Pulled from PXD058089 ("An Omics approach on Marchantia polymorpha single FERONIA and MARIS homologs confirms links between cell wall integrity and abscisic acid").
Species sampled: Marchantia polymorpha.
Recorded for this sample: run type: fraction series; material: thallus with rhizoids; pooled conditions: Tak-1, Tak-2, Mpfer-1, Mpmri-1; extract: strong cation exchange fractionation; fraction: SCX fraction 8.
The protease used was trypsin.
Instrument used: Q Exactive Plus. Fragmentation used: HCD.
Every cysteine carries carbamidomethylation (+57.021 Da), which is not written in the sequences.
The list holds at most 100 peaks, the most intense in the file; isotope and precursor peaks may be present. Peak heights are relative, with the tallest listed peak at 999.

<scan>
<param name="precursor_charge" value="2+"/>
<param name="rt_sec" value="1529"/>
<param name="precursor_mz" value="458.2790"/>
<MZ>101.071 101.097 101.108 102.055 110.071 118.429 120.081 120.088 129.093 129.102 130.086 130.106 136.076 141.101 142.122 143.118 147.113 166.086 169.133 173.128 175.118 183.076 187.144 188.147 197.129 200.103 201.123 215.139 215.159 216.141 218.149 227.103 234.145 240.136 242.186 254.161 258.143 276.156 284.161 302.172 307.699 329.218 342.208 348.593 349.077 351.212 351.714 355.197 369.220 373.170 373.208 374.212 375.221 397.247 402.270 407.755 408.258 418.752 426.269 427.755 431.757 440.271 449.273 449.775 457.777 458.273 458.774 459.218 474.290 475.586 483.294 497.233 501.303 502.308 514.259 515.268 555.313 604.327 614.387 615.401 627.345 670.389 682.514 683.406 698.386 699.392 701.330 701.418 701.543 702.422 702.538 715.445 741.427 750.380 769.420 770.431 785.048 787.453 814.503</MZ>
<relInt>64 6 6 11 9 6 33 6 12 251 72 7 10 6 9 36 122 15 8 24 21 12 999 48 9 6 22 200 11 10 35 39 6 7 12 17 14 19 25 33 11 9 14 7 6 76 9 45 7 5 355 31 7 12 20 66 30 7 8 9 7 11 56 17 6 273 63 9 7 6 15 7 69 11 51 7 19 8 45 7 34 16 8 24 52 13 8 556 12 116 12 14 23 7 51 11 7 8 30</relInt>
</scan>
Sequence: TLSLKPEK
Confidence in the match: confident, 99%
Molecular formula: C41H74N10O13
Monoisotopic mass: 914.5437 Da
Mass error: -0.3 ppm
Explained intensity: 75%
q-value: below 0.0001
Measured neutral mass: 914.543 Da
Peak labels:
101.11	immonium K
102.06	immonium E
129.10	y1-H2O
130.09	y1-NH3
130.11	y1-H2O M+1
147.11	y1
173.13	int LS-CO
187.14	a2
188.15	a2 M+1
197.13	b2-H2O
201.12	int LS
215.14	b2
216.14	b2 M+1
227.10	int PE
242.19	int LK
258.14	y2-H2O
276.16	y2
284.16	b3-H2O
302.17	b3
307.70	y5^2
329.22	int SLK
342.21	y6-H2O^2
351.21	y6^2
351.71	y6^2 M+1
355.20	y3-H2O
373.21	y3
374.21	y3 M+1
397.25	b4-H2O
407.76	y7^2
408.26	y7^2 M+1
426.27	int SLKP
449.27	precursor-H2O^2
449.78	precursor-H2O^2 M+1
483.29	y4-H2O
501.30	y4
502.31	y4 M+1
614.39	y5
683.41	y6-H2O
701.42	y6
702.42	y6 M+1
814.50	y7
Further peaks fit a co-eluting peptide: RLEDLAAK, 2+, precursor 458.27. Ions: y2 218.15, y4 402.27, b4 514.26, b5 627.35, b6 698.39, b7 769.42